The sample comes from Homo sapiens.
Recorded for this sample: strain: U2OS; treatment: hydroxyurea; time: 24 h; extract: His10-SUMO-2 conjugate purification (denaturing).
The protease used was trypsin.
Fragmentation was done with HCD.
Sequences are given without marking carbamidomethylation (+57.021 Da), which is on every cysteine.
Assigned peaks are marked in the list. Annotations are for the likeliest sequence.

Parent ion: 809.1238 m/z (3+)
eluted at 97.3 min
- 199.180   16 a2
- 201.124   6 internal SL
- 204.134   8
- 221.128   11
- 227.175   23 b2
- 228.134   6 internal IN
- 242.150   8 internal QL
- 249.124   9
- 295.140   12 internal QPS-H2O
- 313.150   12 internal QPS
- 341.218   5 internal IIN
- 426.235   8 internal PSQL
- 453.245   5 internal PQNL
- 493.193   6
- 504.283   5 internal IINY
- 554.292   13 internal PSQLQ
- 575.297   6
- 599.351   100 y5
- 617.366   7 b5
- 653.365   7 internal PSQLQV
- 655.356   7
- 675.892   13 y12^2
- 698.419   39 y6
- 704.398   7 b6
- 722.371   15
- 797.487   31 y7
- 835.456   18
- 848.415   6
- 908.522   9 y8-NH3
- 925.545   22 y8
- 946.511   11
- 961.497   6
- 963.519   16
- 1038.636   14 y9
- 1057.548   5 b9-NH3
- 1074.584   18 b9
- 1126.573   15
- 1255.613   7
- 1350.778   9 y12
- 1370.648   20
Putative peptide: IIINYSLEQPSQLQVVPQNLK as its M+1 isotope (probable, 90%)
Formula: C110H182N28O33
Monoisotopic mass: 2423.3424 Da
Explained intensity: 71%
Bonds covered: 9 of 20
From protein: Zinc finger E-box-binding homeobox 1 (ZEB1, P37275)
Position in protein: 473-493
Protein's organism: Homo sapiens
Order not fixed by the main ion series: I3-Y5, L7-Q9, P10-Q12, P17-K21